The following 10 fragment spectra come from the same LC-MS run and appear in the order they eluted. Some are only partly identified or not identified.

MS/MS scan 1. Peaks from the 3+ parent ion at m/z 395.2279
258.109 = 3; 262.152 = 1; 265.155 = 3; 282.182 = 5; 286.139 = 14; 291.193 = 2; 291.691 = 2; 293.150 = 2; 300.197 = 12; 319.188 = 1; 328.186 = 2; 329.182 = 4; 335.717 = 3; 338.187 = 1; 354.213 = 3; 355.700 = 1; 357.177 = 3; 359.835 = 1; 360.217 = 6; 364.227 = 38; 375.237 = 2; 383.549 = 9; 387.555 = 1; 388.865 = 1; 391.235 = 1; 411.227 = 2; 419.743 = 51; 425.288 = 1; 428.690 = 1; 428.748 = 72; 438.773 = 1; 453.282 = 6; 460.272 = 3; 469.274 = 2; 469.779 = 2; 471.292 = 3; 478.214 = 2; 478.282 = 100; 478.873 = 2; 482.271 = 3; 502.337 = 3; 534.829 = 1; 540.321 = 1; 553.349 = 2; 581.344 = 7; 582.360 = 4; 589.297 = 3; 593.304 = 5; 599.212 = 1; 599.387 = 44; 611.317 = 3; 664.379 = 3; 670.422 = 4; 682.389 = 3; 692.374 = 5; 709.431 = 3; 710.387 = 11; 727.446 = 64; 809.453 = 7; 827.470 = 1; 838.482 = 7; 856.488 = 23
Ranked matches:
- DLVEGAPK(+14.02)NVK (confidence 85%)
Mass error: +0.9 ppm | Share of listed intensity explained: 80% | From protein: Large ribosomal subunit protein bL12 (rplL, Q1D7U4)
Explained peaks: 502.337 y4; 599.387 y5; 300.197 y5++; 670.422 y6; 335.717 y6++; 727.446 y7; 364.227 y7++; 856.488 y8; 428.748 y8++; 478.282 y9++; 319.188 y9+++; 534.829 y10++; 328.186 b3; 582.360 y5-NH3; 838.482 y8-H2O; 419.743 y8-H2O++; 469.274 y9-H2O++; 258.109 internal EGA; 286.139 internal VEG; 354.213 internal PK(+14.02)N; 357.177 internal VEGA; 453.282 internal PK(+14.02)NV

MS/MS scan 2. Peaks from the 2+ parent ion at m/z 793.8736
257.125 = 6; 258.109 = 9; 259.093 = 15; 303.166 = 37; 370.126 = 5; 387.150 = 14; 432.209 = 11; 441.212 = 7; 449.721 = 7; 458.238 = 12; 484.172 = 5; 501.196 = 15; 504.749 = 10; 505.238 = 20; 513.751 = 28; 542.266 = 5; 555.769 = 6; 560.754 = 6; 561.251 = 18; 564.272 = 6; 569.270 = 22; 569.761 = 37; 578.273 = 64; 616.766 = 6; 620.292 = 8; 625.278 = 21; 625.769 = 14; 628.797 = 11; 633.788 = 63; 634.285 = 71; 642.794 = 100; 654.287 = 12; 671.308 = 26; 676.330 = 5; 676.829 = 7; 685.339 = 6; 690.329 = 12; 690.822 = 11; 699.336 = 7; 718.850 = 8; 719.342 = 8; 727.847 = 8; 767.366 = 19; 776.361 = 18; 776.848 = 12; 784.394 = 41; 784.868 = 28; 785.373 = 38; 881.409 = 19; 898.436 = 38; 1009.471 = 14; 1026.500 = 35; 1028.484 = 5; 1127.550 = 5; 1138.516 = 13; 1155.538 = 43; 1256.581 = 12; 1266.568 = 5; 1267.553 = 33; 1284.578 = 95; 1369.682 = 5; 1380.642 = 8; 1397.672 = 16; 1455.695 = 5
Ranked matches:
- QQREELNQEEIGN (confidence 99%)
Mass error: -0.4 ppm | Share of listed intensity explained: 86% | From protein: FliJ family protein (MXAN_2443, Q1D9L0)
Explained peaks: 303.166 y3; 432.209 y4; 561.251 y5; 257.125 b2; 542.266 b4; 671.308 b5; 784.394 b6; 898.436 b7; 449.721 b7++; 1026.500 b8; 513.751 b8++; 1155.538 b9; 578.273 b9++; 1284.578 b10; 642.794 b10++; 1397.672 b11; 699.336 b11++; 727.847 b12++; 654.287 b5-NH3; 767.366 b6-NH3; 881.409 b7-NH3; 441.212 b7-NH3++; 1009.471 b8-NH3; 504.749 b8-H2O++; 505.238 b8-NH3++; 1138.516 b9-NH3; 569.270 b9-H2O++; 569.761 b9-NH3++; 1266.568 b10-H2O; 1267.553 b10-NH3; 633.788 b10-H2O++; 634.285 b10-NH3++; 1380.642 b11-NH3; 690.329 b11-H2O++; 690.822 b11-NH3++; 1127.550 a9; 1256.581 a10; 784.868 parent-H2O++; 258.109 internal QE; 259.093 internal EE; 387.150 internal QEE; 501.196 internal NQEE; 785.373 parent-H2O++ iso1

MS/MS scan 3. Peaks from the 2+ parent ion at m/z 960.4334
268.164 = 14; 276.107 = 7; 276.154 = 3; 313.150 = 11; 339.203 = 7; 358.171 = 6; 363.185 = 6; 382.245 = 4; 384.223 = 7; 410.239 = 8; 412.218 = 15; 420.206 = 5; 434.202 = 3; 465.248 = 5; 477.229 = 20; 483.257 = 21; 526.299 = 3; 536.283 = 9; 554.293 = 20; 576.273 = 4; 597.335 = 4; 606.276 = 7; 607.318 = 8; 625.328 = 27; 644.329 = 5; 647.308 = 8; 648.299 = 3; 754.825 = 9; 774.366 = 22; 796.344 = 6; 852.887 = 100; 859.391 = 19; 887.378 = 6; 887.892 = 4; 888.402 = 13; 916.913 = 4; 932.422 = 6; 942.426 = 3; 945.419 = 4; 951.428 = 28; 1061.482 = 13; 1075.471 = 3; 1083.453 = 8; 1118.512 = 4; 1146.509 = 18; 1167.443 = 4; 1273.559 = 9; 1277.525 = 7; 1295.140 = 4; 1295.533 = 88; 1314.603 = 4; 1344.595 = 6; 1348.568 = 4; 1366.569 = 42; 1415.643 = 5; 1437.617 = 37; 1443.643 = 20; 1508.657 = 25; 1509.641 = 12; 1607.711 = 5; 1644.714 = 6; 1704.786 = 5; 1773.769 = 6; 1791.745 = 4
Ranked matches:
- SGAPVAAAPDESAPAEGGSEK and a sodium ion in place of a proton (+21.982 Da), position not fixed by the fragments (confidence 90%)
From protein: Protein RecA (recA, Q1DCH8)
Explained peaks: 276.154 y2; 363.185 y3; 420.206 y4; 477.229 y5; 606.276 y6; 774.366 y8; 932.422 y10; 1061.482 y11; 1295.533 y13; 1366.569 y14; 1437.617 y15; 1508.657 y16; 754.825 y16++; 1607.711 y17; 1704.786 y18; 852.887 y18++; 888.402 y19++; 916.913 y20++; 313.150 b4; 412.218 b5; 483.257 b6; 554.293 b7; 625.328 b8; 859.391 b10; 1075.471 b12; 1146.509 b13; 1314.603 b15; 1443.643 b16; 1644.714 b19; 1773.769 b20; 1277.525 y13-H2O; 1348.568 y14-H2O; 465.248 b6-H2O; 536.283 b7-H2O; 607.318 b8-H2O; 384.223 a5; 526.299 a7; 597.335 a8; 1118.512 a13; 1415.643 a16; 951.428 parent-H2O++; 268.164 internal APV; 339.203 internal APVA; 410.239 internal PVAAA

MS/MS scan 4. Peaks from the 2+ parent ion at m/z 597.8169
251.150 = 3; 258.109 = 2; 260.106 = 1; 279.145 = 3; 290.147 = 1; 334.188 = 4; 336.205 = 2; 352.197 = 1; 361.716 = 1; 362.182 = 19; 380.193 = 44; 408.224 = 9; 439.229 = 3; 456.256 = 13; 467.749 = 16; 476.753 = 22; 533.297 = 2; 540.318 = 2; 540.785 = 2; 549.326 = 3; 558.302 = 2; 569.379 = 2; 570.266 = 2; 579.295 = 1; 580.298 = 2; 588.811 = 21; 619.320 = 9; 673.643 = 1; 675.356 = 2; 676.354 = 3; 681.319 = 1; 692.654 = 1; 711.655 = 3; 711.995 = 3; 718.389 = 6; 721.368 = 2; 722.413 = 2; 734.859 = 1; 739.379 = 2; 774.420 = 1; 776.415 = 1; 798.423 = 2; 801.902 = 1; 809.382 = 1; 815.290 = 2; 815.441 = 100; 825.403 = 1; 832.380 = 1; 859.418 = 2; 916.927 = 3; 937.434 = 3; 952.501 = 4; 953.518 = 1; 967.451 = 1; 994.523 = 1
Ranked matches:
- EIHPVYPPSR (confidence 99%)
Mass error: -0.1 ppm | Share of listed intensity explained: 82% | From protein: Large ribosomal subunit protein bL31 (rpmE, Q1D230)
Explained peaks: 456.256 y4; 619.320 y5; 718.389 y6; 815.441 y7; 408.224 y7++; 952.501 y8; 476.753 y8++; 533.297 y9++; 380.193 b3; 739.379 b6; 439.229 y4-NH3; 467.749 y8-H2O++; 362.182 b3-H2O; 558.302 b5-H2O; 721.368 b6-H2O; 352.197 a3; 588.811 parent-H2O++; 251.150 internal IH; 334.188 internal HPV

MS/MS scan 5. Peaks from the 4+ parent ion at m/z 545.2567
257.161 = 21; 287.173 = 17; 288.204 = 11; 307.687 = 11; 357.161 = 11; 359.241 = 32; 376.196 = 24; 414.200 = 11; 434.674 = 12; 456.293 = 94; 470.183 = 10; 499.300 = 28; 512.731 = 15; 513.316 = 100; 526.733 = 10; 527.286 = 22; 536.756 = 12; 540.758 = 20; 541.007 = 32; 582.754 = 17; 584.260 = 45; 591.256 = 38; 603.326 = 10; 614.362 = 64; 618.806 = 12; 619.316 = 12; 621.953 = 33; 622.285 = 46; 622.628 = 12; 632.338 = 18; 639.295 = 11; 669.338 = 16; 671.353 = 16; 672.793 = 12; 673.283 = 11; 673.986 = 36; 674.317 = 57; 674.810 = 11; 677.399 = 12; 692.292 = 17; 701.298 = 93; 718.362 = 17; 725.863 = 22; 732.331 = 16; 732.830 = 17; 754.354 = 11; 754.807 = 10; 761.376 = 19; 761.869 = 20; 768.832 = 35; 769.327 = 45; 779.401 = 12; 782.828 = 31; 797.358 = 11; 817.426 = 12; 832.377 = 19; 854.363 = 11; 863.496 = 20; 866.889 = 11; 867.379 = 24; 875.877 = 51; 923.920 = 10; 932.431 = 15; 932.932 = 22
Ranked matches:
- GTGVISAEDAIEYGYTGPALR and a calcium ion in place of two protons (+37.947 Da), position not fixed by the fragments (confidence 90%)
From protein: NADH-quinone oxidoreductase subunit D (nuoD, Q1D8S7)
Explained peaks: 288.204 y2; 359.241 y3; 456.293 y4; 513.316 y5; 257.161 y5++; 614.362 y6; 307.687 y6++; 582.754 y10++; 639.295 y11++; 674.810 y12++; 732.331 y13++; 832.377 y15++; 875.877 y16++; 932.431 y17++; 817.426 y8-NH3; 866.889 y16-H2O++; 867.379 y16-NH3++; 923.920 y17-NH3++; 540.758 parent-H2O++++; 541.007 parent-NH3++++; 732.830 y13++ iso1; 932.932 y17++ iso1

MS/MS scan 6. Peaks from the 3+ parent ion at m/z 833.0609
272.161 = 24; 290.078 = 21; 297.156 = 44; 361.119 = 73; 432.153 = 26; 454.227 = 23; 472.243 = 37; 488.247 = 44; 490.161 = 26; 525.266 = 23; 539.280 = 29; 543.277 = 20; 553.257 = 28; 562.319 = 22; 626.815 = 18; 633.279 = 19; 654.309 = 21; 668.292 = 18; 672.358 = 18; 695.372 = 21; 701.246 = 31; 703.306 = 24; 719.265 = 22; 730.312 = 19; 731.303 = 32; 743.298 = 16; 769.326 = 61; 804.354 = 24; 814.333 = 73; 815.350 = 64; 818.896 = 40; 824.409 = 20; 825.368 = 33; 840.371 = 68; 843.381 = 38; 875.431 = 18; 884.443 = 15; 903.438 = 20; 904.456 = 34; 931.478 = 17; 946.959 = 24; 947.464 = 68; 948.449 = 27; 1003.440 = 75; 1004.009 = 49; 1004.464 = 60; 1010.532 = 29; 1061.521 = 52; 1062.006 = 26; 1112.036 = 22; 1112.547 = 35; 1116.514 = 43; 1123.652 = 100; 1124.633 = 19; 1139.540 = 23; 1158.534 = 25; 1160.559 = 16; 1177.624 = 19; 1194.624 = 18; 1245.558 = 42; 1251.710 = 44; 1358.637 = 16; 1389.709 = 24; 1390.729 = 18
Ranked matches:
- EVNTGN(+0.98)NLPAQIELYATDGDAYK (confidence 40%)
- EVN(+0.98)TGNNLPAQIELYATDGDAYK (confidence 25%)
- EVNTGNN(+0.98)LPAQIELYATDGDAYK (confidence 20%)
Same sequence; the site is what is uncertain.
From protein: Fumarate hydratase class I (fumB, Q1D7K8)
Explained peaks (top candidate): 553.257 y5; 668.292 y6; 769.326 y7; 840.371 y8; 1003.440 y9; 1116.514 y10; 1245.558 y11; 1358.637 y12; 884.443 y16++; 730.312 b7; 843.381 b8; 1139.540 b11; 818.896 y15-H2O++; 875.431 y16-H2O++; 825.368 b8-H2O; 297.156 internal PAQ; 539.280 internal PAQIE

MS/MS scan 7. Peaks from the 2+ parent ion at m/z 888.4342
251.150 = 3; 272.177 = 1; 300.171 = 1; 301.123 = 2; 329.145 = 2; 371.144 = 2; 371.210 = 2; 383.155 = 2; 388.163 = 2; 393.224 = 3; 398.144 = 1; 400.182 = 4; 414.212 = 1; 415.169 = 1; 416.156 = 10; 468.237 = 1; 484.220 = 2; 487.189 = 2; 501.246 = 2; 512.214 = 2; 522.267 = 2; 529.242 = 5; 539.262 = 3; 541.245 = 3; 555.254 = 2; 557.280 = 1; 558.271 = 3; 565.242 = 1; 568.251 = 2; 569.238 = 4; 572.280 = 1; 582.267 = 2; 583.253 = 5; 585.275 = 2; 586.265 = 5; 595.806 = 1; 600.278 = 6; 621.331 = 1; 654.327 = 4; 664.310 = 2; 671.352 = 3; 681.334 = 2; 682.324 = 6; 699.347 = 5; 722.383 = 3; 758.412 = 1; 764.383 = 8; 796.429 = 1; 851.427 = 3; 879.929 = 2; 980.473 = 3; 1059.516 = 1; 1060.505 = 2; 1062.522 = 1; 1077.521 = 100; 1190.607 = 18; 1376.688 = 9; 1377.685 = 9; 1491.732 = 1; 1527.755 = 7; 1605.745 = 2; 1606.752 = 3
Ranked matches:
- AVNN(+0.98)WLPEETVEAFR (confidence 60%)
- AVN(+0.98)NWLPEETVEAFR (confidence 40%)
Same sequence; the site is what is uncertain.
From protein: Isocitrate dehydrogenase [NADP] (icd, Q1D6J3)
Explained peaks (top candidate): 393.224 y3; 522.267 y4; 621.331 y5; 722.383 y6; 851.427 y7; 980.473 y8; 1077.521 y9; 539.262 y9++; 1190.607 y10; 595.806 y10++; 1376.688 y11; 1605.745 y13; 400.182 b4; 586.265 b5; 699.347 b6; 1059.516 y9-H2O; 383.155 b4-NH3; 568.251 b5-H2O; 569.238 b5-NH3; 681.334 b6-H2O; 682.324 b6-NH3; 558.271 a5; 671.352 a6; 272.177 internal WL-CO; 300.171 internal WL; 329.145 internal VNN(+0.98); 416.156 internal NN(+0.98)W; 529.242 internal NN(+0.98)WL; 1377.685 y11 iso1; 1606.752 y13 iso1

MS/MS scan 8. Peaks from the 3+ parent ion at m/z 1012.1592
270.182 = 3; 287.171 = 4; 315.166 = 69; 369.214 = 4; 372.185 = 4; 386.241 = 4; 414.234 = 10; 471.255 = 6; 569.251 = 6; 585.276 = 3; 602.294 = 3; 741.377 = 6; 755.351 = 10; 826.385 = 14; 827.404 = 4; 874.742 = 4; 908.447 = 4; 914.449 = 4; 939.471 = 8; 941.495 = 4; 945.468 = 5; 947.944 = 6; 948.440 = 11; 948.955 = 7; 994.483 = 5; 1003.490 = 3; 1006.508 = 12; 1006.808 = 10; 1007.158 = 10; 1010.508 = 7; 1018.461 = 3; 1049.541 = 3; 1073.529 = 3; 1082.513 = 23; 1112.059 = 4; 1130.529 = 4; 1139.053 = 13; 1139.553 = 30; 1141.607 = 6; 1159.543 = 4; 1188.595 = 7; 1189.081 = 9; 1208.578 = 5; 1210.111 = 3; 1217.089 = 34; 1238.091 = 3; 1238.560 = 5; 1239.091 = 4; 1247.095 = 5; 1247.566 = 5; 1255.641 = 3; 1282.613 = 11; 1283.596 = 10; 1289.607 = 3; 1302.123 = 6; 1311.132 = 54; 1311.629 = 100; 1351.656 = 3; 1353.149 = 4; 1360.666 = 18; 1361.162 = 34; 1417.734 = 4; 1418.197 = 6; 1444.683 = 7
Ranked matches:
- SNLVGMGVLPLQFEAGQDAQSLGLTGHEK plus a calcium ion in place of two protons (+37.947 Da), site not determined (confidence 40%)
Explained peaks: 741.377 y7; 941.495 y9; 1255.641 y12; 1082.513 y20++; 1139.053 y21++; 1188.595 y22++; 1217.089 y23++; 1282.613 y24++; 1311.132 y25++; 1360.666 y26++; 315.166 b3; 414.234 b4; 471.255 b5; 602.294 b6; 1444.683 b28++; 1130.529 y21-NH3++; 1208.578 y23-NH3++; 1302.123 y25-H2O++; 1351.656 y26-H2O++; 585.276 b6-NH3; 287.171 a3; 386.241 a4; 270.182 internal LVG; 1139.553 y21++ iso1; 1311.629 y25++ iso1; 1361.162 y26++ iso1

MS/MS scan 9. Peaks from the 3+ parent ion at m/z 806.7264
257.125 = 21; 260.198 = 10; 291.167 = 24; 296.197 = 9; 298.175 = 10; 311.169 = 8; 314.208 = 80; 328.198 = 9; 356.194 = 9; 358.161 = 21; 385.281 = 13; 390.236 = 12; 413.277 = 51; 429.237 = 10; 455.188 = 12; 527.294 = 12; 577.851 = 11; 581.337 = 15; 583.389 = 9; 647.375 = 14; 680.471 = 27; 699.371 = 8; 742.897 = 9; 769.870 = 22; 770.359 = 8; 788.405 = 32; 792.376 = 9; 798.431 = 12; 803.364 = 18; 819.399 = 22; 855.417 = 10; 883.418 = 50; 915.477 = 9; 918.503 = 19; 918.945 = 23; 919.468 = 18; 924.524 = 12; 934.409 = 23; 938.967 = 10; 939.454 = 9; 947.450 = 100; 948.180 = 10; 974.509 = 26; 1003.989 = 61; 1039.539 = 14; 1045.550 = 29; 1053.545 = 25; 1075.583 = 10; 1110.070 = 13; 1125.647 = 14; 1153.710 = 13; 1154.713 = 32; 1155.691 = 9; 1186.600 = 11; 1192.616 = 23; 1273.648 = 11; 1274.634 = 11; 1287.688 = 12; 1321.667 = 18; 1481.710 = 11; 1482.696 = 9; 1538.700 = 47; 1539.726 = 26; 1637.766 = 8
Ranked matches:
- FPDAESGVMPLSFDTELYGTLK as its M+1 isotope (confidence 90%)
Share of listed intensity explained: 11% | From protein: OmpA family protein (MXAN_4722, Q1D389)
Explained peaks: 260.198 y2; 581.337 y5; 291.167 y5++; 924.524 y8; 1039.539 y9; 1186.600 y10; 1273.648 y11; 803.364 b8; 934.409 b9

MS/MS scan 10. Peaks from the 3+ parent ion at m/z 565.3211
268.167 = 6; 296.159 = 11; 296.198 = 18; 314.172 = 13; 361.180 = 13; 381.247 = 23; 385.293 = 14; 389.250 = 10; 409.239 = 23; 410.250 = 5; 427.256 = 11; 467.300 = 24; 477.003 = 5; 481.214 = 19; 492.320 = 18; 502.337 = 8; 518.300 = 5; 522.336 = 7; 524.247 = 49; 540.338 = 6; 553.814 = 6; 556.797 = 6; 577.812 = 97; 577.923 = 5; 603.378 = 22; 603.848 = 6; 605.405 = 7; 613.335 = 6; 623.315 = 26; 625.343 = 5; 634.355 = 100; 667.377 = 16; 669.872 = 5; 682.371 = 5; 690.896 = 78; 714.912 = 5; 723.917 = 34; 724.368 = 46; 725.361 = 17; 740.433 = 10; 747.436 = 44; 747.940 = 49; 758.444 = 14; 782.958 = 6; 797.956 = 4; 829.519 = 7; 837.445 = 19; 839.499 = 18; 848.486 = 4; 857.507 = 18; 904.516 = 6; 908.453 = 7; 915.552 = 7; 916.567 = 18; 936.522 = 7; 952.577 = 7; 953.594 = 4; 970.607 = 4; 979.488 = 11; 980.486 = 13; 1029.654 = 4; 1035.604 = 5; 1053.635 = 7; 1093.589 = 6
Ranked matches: unidentified

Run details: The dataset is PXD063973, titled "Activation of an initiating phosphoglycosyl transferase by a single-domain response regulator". Organism(s): Myxococcus xanthus DK 1622. Recorded for this sample: strain: DK1622 background; material: cells. Digested with trypsin. Spectra from Orbitrap Exploris 480, fragmentation method HCD.